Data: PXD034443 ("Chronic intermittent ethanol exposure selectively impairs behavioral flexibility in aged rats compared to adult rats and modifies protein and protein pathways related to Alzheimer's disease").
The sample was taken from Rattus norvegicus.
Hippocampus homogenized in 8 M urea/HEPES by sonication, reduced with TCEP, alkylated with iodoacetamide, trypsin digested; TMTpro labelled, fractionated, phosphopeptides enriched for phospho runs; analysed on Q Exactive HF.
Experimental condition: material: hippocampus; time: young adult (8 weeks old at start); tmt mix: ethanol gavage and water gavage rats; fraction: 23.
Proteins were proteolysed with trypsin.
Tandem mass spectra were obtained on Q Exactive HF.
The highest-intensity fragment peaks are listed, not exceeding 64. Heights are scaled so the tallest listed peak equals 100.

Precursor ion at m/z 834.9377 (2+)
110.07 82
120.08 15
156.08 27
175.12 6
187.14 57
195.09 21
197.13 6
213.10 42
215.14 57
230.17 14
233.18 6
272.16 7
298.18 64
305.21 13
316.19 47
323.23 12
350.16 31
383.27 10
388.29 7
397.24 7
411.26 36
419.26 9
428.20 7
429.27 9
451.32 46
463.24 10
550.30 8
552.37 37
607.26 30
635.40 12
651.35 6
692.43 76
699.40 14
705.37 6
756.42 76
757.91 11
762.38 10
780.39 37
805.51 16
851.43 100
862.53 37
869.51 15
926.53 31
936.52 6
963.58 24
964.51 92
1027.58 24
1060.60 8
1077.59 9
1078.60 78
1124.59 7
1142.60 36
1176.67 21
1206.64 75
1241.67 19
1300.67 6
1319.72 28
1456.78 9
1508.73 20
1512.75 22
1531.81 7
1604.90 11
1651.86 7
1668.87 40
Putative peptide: [TMTpro]-NMTEALLELHGH
Confidence: very strong, 99%
Modifications: a TMTpro tag on the N-terminus
Molecular formula: C66[13C]7H118N18[15N]2O22S
Calculated mass: 1667.8626 Da
Error: -1.0 ppm
Matched intensity: 38%
Backbone bonds with an ion: 11 of 11
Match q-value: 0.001
Observed mass: 1667.861 Da
Termini: one end was not made by the enzyme
Residues whose order the peaks leave open: none
Identified fragments:
110.07 82 imm H
120.08 15 n/a
156.08 27 y1
175.12 6 n/a
187.14 57 n/a
195.09 21 y2-H2O
197.13 6 n/a
213.10 42 y2
215.14 57 n/a
230.17 14 n/a
233.18 6 n/a
272.16 7 n/a
298.18 64 n/a
305.21 13 cleaved tag
316.19 47 n/a
323.23 12 n/a
350.16 31 y3
383.27 10 n/a
388.29 7 n/a
397.24 7 n/a
411.26 36 n/a
419.26 9 b1
428.20 7 n/a
429.27 9 n/a
451.32 46 n/a
463.24 10 y4
550.30 8 b2
552.37 37 n/a
607.26 30 n/a
635.40 12 n/a
651.35 6 b3
692.43 76 n/a
699.40 14 n/a
705.37 6 y6
756.42 76 n/a
757.91 11 n/a
762.38 10 b4-H2O
780.39 37 b4
805.51 16 n/a
851.43 100 b5
862.53 37 n/a
869.51 15 n/a
926.53 31 n/a
936.52 6 a6
963.58 24 n/a
964.51 92 b6
1027.58 24 n/a
1060.60 8 n/a
1077.59 9 b7
1078.60 78 n/a
1124.59 7 n/a
1142.60 36 n/a
1176.67 21 n/a
1206.64 75 b8
1241.67 19 n/a
1300.67 6 n/a
1319.72 28 b9
1456.78 9 b10
1508.73 20 n/a
1512.75 22 n/a
1531.81 7 n/a
1604.90 11 n/a
1651.86 7 n/a
1668.87 40 prec